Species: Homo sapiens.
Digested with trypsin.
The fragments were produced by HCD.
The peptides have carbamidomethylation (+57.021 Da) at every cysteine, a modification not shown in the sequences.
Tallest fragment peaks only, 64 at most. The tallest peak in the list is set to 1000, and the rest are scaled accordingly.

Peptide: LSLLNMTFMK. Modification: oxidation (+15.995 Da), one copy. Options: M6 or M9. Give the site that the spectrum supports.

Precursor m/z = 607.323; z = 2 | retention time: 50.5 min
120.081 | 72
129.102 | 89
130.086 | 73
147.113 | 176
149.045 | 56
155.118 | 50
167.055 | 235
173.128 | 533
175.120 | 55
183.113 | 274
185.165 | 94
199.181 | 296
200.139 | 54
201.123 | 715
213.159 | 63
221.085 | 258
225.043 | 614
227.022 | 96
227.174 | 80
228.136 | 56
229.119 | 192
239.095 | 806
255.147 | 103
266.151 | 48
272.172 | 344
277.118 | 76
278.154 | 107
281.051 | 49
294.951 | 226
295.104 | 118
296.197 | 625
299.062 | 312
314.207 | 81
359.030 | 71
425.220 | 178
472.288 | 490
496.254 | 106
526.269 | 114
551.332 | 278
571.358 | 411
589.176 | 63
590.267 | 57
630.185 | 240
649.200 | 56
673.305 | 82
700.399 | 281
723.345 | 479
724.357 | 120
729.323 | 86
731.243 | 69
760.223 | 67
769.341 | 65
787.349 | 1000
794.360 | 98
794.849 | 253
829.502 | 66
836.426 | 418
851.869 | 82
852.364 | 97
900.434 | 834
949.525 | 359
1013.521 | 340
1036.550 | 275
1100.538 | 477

It is on M6, making the peptide LSLLNM[Oxidation]TFMK. A modification at M6 accounts for y2 at 278.154, y3 at 425.220 and y4 at 526.269, whereas one at M9 does not.

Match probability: 0.99
Fragment ions: 147.113 y1, 278.154 y2, 425.220 y3, 526.269 y4, 673.305 y5, 787.349 y6, 900.434 y7, 1013.521 y8, 1100.538 y9, 201.123 b2, 314.207 b3, 129.102 y1-H2O, 130.086 y1-NH3, 723.345 y6-CH4SO, 769.341 y6-H2O, 1036.550 y9-CH4SO, 183.113 b2-H2O, 296.197 b3-H2O, 173.128 a2, 120.081 Imm-F